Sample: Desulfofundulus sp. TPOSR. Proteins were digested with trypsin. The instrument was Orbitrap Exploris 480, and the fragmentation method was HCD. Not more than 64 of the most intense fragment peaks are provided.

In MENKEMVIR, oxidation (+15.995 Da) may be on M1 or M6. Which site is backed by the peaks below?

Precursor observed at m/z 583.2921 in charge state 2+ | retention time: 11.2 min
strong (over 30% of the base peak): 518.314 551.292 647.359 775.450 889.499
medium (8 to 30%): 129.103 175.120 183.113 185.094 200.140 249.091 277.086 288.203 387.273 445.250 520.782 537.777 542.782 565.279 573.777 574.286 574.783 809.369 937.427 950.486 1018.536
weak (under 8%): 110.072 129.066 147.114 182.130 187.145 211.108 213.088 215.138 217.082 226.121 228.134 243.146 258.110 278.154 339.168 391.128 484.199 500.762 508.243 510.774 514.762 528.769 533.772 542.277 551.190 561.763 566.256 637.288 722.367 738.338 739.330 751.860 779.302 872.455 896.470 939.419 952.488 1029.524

M1 fits y5 at 647.359, y6 at 775.450 and y7 at 889.499; the alternative, M6, fails to. M1 bears the modification, and the peptide is M[+15.9949]ENKEMVIR.

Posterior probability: 0.99
Peak assignments: y1 = 175.120; y2 = 288.203; y3 = 387.273; y4 = 518.314; y5 = 647.359; y6 = 775.450; y7 = 889.499; y7(2+) = 445.250; y8 = 1018.536; b2 = 277.086; b3 = 391.128; b6 = 779.302; y7-17 = 872.455; y8-18(2+) = 500.762; b2-64 = 213.088; a2 = 249.091; prec-64(2+) = 551.292; prec-18(2+) = 574.286; prec-17(2+) = 574.783